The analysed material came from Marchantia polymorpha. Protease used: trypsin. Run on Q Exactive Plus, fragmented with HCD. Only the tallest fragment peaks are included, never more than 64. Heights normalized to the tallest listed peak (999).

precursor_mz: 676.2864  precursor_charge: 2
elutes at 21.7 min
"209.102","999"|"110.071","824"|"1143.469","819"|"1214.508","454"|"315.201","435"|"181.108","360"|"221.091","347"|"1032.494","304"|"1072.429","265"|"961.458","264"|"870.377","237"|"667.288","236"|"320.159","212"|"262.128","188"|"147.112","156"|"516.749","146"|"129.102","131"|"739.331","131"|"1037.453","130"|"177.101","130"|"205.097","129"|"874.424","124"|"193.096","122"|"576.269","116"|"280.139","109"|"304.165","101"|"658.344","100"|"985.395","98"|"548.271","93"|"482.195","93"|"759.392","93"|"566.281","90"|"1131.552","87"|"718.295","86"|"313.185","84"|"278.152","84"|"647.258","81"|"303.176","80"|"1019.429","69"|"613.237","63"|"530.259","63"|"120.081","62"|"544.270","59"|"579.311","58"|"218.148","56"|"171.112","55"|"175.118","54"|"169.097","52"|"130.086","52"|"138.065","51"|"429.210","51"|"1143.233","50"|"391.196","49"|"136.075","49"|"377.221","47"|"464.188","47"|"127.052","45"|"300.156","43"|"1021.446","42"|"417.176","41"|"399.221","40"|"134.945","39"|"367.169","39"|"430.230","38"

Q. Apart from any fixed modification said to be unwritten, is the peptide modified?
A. None.

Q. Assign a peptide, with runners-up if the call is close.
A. HAASDMYGSEAGR
Confidence: confident

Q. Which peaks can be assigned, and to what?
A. 175.12 y1; 303.18 y3; 576.27 y6; 739.33 y7; 870.38 y8; 985.40 y9; 1072.43 y10; 1143.47 y11; 1214.51 y12; 209.10 b2; 280.14 b3; 367.17 b4; 482.20 b5; 613.24 b6; 262.13 b3-H2O; 464.19 b5-H2O; 181.11 a2; 193.10 internal-YG-CO; 221.09 internal-YG; 110.07 immonium H; 136.08 immonium Y

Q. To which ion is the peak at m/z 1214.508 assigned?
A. m/z: 1214.508 | Ion: y12 | Description: the last 12 residues (AASDMYGSEAGR), charge 1+